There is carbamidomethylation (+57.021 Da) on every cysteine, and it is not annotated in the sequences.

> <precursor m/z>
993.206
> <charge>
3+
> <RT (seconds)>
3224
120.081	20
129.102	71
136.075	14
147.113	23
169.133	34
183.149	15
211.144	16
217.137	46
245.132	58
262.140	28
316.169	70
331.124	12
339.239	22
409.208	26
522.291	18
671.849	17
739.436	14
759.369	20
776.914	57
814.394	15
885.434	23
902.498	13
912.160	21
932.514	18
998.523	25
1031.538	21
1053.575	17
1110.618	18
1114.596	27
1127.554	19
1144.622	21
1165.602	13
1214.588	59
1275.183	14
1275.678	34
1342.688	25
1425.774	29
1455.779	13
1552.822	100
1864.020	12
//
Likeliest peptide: LMALSNEIKNPTIPLKSELAYEIFDK
Chance of being right: 99%
Modifications: none
Chemical formula: C136H221N31O41S
Explained intensity: 86%
Bond coverage: 18 of 25
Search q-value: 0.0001
Source protein: Myomesin-2 (MYOM2, P54296)
Residues: 1004-1029
Order not shown by the fragments: L1-M2, S5-E7, K9-N10, P11-I13, Y21-E22
Marked peaks: 120.081: Imm-F, 129.102: y1-H2O, 136.075: Imm-Y, 147.113: y1, 183.149: int. IP-CO, 211.144: int. IP, 217.137: a2, 245.132: b2, 262.140: y2, 316.169: b3, 331.124: int. SNE, 339.239: int. PLK, 409.208: y3, 522.291: y4, 671.849: y11²⁺, 759.369: b7, 776.914: y13²⁺, 814.394: y6, 885.434: y7, 932.514: y16²⁺, 998.523: y8, 1053.575: y18²⁺, 1114.596: b10, 1127.554: y9, 1214.588: y10, 1275.183: y22²⁺, 1275.678: y22²⁺ iso1, 1342.688: y11, 1425.774: b13, 1455.779: y12, 1552.822: y13, 1864.020: y16

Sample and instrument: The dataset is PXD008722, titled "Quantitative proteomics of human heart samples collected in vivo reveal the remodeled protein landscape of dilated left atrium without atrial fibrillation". The sample was taken from Homo sapiens. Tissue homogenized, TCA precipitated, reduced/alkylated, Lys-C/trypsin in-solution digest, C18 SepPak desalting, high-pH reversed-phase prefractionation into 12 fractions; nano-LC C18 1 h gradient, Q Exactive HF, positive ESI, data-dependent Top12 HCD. Experimental condition: material: right atrium biopsy; clinical group: mitral valve regurgitation; fraction: 5. The digestion used trypsin. Fragmentation: HCD.